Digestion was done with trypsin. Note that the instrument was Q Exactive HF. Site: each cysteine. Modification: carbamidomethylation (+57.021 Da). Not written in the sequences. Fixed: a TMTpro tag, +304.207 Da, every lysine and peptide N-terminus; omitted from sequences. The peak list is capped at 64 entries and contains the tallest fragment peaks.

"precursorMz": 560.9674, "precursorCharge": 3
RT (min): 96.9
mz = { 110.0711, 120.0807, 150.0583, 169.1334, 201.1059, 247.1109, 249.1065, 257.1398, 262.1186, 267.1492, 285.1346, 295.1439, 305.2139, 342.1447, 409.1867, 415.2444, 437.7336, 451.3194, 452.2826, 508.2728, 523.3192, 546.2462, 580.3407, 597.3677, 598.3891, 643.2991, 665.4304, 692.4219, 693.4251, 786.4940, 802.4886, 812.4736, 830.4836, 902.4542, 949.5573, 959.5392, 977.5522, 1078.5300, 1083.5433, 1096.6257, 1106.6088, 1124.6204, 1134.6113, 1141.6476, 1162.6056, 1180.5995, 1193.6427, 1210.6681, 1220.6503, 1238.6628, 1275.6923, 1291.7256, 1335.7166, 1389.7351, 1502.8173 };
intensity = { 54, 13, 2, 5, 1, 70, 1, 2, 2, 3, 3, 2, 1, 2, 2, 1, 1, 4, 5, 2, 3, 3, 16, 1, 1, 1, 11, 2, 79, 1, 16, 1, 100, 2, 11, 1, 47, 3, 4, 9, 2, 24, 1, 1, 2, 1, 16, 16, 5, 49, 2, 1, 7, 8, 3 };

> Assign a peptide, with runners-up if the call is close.
FAGLHFFNPVPM
Match probability: 99%

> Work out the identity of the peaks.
{"150.0583": "y1", "247.1109": "y2", "452.2826": "b1", "523.3192": "b2", "580.3407": "b3", "693.4251": "b4", "830.4836": "b5", "977.5522": "b6", "1124.6204": "b7", "1238.6628": "b8", "1335.7166": "b9", "812.4736": "b5-H2O", "959.5392": "b6-H2O", "1106.6088": "b7-H2O", "1220.6503": "b8-H2O", "665.4304": "a4", "802.4886": "a5", "949.5573": "a6", "1096.6257": "a7", "1210.6681": "a8", "257.1398": "HF-CO internal", "262.1186": "FN internal", "267.1492": "FF-CO internal", "285.1346": "HF internal", "295.1439": "FF internal", "409.1867": "FFN internal", "546.2462": "HFFN internal", "110.0711": "imm(H)", "120.0807": "imm(F)", "305.2139": "intact tag"}

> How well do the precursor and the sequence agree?
m/z (calc) = 560.9679; error = -0.9 ppm.

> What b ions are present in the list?
b1, b2, b3, b4, b5, b6, b7, b8 and b9.

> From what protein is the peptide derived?
Hydroxyacyl-coenzyme A dehydrogenase, mitochondrial (Hadh, Q9WVK7), residues 166 to 177; the same sequence is also encoded elsewhere (other genes: 1).

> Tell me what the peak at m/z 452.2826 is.
You are looking at b1 at m/z 452.2826, which corresponds to the first residue (F), charge 1+.